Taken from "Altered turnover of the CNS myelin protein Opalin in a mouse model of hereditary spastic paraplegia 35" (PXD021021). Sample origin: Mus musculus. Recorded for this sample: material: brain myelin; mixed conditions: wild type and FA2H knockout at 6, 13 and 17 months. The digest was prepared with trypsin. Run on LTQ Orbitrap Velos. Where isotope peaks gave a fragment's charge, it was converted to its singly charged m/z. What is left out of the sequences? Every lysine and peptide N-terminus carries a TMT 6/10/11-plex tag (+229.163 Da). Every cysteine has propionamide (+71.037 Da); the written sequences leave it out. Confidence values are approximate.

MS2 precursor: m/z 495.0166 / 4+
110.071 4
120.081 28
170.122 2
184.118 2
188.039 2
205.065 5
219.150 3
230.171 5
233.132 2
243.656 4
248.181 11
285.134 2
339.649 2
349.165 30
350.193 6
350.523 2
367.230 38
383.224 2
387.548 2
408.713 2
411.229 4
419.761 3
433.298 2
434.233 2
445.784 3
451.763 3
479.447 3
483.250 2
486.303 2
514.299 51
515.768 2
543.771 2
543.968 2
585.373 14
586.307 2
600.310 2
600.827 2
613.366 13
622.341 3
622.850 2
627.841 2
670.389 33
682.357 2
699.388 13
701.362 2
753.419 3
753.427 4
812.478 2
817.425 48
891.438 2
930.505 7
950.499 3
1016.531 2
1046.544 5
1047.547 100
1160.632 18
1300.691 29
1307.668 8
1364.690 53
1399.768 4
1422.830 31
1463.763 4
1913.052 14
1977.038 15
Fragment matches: 1047.55 -> y6 | 1364.69 -> y9 | 514.30 -> b2 | 817.43 -> b5 | 367.23 -> b1 | 670.39 -> b4 | 349.17 -> y2 | 1300.69 -> y9-CH4SO | 120.08 -> imm(F) | 1160.63 -> y7 | 1977.04 -> precursor | 585.37 -> a3 | 613.37 -> b3 | 699.39 -> PEKD internal | 1307.67 -> y8 | 930.51 -> b6 | 230.17 -> cleaved tag | 205.07 -> GM(+15.99) internal | 1399.77 -> y10-CH4SO | 753.43 -> b5-CH4SO | 1463.76 -> y10 | 110.07 -> imm(H) | 411.23 -> y4²⁺ | 950.50 -> y5 | 486.30 -> a2 | 515.77 -> y6-NH3²⁺ | 184.12 -> b1²⁺ | 387.55 -> y7³⁺
Rank 1: HFVGM(+15.99)LPEKDCR (near certain, 99%)
Mods: oxidation on M5
Molecular formula: C81[13C]8H143N21[15N]2O23S2
Explained intensity: 80%
Cleavages seen: 9 of 11
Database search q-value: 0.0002
From protein: Destrin (Dstn, Q9R0P5)
Protein positions: 70-81